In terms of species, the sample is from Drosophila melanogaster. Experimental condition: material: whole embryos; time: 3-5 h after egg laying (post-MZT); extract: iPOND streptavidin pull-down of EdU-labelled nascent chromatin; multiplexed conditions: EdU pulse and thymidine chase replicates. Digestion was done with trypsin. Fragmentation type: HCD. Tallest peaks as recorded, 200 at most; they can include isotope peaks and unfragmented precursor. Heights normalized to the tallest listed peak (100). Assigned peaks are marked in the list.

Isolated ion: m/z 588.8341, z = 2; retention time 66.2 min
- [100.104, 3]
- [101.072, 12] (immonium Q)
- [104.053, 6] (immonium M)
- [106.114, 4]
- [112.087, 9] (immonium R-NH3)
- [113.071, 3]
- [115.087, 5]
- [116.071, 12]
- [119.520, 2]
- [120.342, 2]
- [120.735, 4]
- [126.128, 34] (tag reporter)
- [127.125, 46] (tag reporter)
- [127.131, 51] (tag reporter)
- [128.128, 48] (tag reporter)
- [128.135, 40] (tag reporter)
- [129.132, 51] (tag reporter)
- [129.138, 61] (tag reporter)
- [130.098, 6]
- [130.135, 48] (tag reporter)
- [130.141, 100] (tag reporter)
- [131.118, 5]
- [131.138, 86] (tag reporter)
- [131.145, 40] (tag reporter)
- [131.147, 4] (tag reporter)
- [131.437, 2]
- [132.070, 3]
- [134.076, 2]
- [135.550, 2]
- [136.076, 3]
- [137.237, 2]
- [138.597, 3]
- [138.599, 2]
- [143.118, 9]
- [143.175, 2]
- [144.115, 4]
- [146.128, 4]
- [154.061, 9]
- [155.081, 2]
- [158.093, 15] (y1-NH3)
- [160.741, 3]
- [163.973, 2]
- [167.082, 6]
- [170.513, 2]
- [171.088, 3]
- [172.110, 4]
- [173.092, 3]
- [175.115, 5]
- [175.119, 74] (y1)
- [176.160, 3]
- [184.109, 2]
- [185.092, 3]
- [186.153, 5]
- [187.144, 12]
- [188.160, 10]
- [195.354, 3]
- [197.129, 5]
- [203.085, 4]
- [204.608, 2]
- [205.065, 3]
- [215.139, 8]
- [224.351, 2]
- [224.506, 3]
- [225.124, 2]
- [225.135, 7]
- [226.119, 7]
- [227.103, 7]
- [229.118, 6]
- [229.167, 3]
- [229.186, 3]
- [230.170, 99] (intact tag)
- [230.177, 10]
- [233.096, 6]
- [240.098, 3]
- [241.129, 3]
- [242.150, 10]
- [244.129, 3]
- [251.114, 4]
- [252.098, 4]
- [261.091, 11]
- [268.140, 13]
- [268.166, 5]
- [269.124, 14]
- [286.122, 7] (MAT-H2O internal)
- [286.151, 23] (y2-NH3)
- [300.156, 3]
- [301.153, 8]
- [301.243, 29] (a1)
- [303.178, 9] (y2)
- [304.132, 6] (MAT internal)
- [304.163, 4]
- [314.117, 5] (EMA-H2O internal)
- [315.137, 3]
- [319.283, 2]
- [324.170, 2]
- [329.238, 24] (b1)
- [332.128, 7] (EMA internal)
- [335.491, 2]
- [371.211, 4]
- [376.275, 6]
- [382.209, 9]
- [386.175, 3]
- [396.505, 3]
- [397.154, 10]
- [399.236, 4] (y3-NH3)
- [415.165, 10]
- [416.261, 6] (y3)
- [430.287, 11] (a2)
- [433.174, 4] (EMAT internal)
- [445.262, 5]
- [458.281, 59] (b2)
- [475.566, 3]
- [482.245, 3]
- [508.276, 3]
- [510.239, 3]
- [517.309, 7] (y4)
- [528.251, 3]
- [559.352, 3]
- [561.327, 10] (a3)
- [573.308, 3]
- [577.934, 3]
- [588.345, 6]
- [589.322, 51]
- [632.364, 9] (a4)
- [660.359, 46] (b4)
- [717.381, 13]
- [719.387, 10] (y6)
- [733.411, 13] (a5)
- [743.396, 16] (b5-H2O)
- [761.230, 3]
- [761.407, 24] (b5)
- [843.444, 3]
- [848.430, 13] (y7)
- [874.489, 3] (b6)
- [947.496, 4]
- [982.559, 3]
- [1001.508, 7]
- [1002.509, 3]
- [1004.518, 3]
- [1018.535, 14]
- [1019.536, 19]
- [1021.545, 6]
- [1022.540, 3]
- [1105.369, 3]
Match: (+229.16)-VEMATLQR 0.99
Modified residues: a TMT 6/10/11-plex tag on the N-terminus; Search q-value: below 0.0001; Protein: Proteasome subunit alpha type-4 (Prosalpha3, P18053); Location: 214-221; Organism: Drosophila melanogaster; Observed mass: 1175.654 Da